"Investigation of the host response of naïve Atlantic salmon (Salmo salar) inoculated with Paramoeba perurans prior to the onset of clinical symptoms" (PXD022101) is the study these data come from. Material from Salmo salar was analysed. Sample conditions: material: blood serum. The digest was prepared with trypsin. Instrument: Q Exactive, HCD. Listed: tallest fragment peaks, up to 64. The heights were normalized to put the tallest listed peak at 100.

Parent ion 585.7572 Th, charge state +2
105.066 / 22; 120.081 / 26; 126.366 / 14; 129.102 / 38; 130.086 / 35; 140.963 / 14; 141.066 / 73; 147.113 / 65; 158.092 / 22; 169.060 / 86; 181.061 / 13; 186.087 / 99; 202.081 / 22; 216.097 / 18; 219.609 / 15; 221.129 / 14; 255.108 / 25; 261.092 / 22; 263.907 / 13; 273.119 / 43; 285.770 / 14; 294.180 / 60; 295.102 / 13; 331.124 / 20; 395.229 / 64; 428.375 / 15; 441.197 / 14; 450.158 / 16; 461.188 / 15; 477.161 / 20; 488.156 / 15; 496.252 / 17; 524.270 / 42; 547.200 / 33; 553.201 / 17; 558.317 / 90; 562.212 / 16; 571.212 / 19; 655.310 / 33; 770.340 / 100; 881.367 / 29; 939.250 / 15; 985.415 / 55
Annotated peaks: 147.113 -> y1 +K, 294.180 -> y2 +F, 395.229 -> y3 +T, 524.270 -> y4 +E, 655.310 -> y5 +M, 770.340 -> y6 +D, 186.087 -> b2 +AN, 273.119 -> b3 +S, 129.102 -> y1-H2O, 130.086 -> y1-NH3, 881.367 -> y7-NH3, 169.060 -> b2-NH3, 255.108 -> b3-H2O, 158.092 -> a2, 202.081 -> internal NS, 216.097 -> internal SQ, 261.092 -> internal ME, 331.124 -> internal SQD, 477.161 -> internal DMET, 120.081 -> Imm-F
Rank 1: ANSQDMETFK (prob. 0.99)
Calculated mass: 1169.5023 Da | Share of listed intensity explained: 62% | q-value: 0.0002 | Precursor neutral mass: 1169.500 Da | Residues the ladder does not order: A1-N2